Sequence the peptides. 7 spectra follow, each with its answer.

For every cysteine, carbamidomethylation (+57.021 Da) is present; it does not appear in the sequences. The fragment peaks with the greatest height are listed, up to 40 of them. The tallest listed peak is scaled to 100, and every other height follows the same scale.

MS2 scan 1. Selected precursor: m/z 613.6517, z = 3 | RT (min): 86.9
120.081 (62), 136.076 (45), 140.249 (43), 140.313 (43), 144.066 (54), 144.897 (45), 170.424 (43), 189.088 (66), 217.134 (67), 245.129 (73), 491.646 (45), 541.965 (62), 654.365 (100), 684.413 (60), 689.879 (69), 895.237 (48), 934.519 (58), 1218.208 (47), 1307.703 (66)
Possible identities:
1) DTPFAPLYSYGNPKRI [90%]
Matched intensity: 61% | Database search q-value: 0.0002 | From protein: Eukaryotic translation initiation factor 3 subunit D (LOC113492047, A0A7E5VA16)
Peak labels:
y11 2+: 654.365
internal PF: 245.129
y12 2+: 689.879
internal PF-CO: 217.134
a2: 189.088
y11: 1307.703
immonium F: 120.081
y6: 684.413
y8: 934.519
immonium Y: 136.076

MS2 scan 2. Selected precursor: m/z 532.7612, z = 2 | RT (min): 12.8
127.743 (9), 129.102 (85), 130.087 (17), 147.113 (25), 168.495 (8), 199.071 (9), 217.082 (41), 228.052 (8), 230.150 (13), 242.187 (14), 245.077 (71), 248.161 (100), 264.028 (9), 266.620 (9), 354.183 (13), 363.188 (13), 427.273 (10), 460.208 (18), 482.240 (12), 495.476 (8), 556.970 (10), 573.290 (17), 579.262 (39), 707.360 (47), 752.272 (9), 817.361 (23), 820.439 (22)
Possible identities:
1) DEIKSEDTK [99%]
Matched intensity: 85% | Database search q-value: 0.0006
Peak labels:
y2: 248.161
y1-H2O: 129.102
b2: 245.077
y6: 707.360
a2: 217.082
y5: 579.262
y1: 147.113
b7: 817.361
y7: 820.439
internal KSED: 460.208
y1-NH3: 130.087
b5: 573.290
internal IK: 242.187
y2-H2O: 230.150
y3: 363.188
y6 2+: 354.183

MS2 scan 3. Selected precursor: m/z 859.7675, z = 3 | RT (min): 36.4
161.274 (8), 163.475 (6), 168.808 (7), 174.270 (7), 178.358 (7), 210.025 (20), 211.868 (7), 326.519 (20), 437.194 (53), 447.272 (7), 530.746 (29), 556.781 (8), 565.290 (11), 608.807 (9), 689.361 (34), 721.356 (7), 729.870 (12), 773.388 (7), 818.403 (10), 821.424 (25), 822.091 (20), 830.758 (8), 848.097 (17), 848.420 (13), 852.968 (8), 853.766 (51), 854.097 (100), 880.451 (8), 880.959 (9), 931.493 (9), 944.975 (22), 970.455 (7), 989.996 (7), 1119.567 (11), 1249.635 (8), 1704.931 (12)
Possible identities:
1) DRRNESDKKSIESTIEPSSRTAA [90%]
Matched intensity: 67% | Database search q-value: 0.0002 | From protein: Protein PRRC2C-like (LOC113493000, A0A7E5VE28)
Peak labels:
precursor-NH3 3+: 854.097
b7 2+: 437.194
precursor-H2O 3+: 853.766
y7: 689.361
y22 3+: 821.424
b16 2+: 944.975
b12 2+: 729.870
y16: 1704.931
y11: 1119.567
b9 2+: 565.290
y8: 818.403
y9: 931.493
b10 2+: 608.807
b15 2+ isotope: 880.959
y16 2+: 852.968
b9-NH3 2+: 556.781
b15 2+: 880.451
b12-NH3 2+: 721.356
b13 2+: 773.388

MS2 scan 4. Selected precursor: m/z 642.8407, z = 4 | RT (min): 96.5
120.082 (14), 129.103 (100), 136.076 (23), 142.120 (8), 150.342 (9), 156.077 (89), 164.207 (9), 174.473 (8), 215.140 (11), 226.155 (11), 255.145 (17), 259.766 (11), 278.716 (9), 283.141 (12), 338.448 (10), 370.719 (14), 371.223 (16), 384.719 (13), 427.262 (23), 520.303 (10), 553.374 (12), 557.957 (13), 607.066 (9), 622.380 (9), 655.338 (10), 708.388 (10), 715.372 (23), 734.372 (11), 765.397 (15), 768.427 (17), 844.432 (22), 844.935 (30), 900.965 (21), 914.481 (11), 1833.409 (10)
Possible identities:
1) DGKPKEILGTTYTHIKEIMSAVH [90%]
Matched intensity: 47% | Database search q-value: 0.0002 | From protein: Caprin homolog (LOC113508429, A0A7E5X247)
Peak labels:
y1: 156.077
y15 2+ isotope: 844.935
immonium Y: 136.076
y15 2+: 844.432
y16 2+: 900.965
b7: 768.427
y2: 255.145
y13 2+: 765.397
b7 2+: 384.719
b3-H2O: 283.141
y8: 914.481
internal KP: 226.155
b10 2+: 520.303
b6: 655.338

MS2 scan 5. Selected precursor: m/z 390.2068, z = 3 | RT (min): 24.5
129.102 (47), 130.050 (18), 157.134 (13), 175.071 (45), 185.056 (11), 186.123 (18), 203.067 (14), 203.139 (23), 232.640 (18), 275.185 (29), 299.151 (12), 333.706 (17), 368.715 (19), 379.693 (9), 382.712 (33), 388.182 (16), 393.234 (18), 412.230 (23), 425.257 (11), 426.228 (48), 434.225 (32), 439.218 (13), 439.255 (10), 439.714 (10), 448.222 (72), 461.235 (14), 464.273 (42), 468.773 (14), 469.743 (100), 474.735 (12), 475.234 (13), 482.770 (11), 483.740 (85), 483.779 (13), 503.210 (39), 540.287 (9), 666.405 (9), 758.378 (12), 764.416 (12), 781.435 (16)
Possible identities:
1) DSGKDVRHALA [99%]
Matched intensity: 53% | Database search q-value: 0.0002 | From protein: AF4/FMR2 family member lilli (LOC113499834, A0A7E5W6Q3)
Peak labels:
b9 2+: 483.740
b8 2+: 448.222
a2: 175.071
internal VRHA: 464.273
b5: 503.210
y2: 203.139
internal GK: 186.123
internal VRH: 393.234
y6 2+: 333.706
b4: 388.182
y7: 781.435
b2: 203.067
b8-H2O 2+: 439.218
b9-H2O 2+ isotope: 475.234
y9 2+: 483.779
b9-H2O 2+: 474.735
b7: 758.378
b2-H2O: 185.056
b8-NH3 2+: 439.714
b10 2+: 540.287
b7 2+: 379.693
y6: 666.405

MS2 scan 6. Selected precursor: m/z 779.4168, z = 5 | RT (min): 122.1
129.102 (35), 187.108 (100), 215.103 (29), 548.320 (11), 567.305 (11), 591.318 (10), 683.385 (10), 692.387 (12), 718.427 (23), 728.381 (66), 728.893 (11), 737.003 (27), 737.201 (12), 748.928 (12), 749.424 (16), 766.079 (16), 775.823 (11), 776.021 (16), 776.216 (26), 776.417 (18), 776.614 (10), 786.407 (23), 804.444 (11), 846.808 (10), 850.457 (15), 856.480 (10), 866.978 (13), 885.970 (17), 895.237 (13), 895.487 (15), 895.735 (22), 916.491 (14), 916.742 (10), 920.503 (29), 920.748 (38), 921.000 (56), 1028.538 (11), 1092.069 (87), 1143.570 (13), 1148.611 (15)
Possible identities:
1) DVTNSELREVVNKLIPDSIAKDIEKACHGIYPLR [90%]
Matched intensity: 59% | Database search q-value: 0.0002 | From protein: Small ribosomal subunit protein eS1 (LOC113498677, A0A7E5W2S7)
Peak labels:
a2: 187.108
y19 2+: 1092.069
y19 3+: 728.381
b2: 215.103
precursor-NH3 5+ isotope: 776.216
y13 2+: 786.407
y6: 718.427
precursor-NH3 5+ 2nd isotope: 776.417
y15 2+: 885.970
precursor-NH3 5+: 776.021
y20 3+: 766.079
y20 2+: 1148.611
b16-H2O 2+: 895.487
y14 2+: 850.457
b10: 1143.570
y12 2+: 728.893
precursor-H2O 5+: 775.823
y14 3+: 567.305
y4: 548.320
precursor-NH3 5+ 3rd isotope: 776.614

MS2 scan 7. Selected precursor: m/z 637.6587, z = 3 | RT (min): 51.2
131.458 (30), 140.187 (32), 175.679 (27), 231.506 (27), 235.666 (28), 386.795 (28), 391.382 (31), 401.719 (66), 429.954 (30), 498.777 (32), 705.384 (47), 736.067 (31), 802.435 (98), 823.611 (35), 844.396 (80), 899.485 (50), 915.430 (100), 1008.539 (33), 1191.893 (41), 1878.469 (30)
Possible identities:
1) DRLWSGEAPPPPPARQH [90%]
Matched intensity: 54% | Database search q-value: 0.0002 | From protein: Muskelin isoform X1 (LOC113503362, A0A7E5WL36)
Peak labels:
b8: 915.430
y7: 802.435
b7: 844.396
y7 2+: 401.719
y8: 899.485
y6: 705.384
y9 2+: 498.777

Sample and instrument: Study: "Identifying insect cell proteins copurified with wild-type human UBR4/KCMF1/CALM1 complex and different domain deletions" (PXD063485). The analysed material came from Trichoplusia ni. Recorded for this sample: strain: High Five cells; material: purified recombinant human UBR4/KCMF1/CALM1 complex with copurified insect proteins; extract: HisTrap affinity and size-exclusion purification. Proteins were digested with Asp-N. Instrument = Orbitrap Exploris 480; fragmentation = HCD.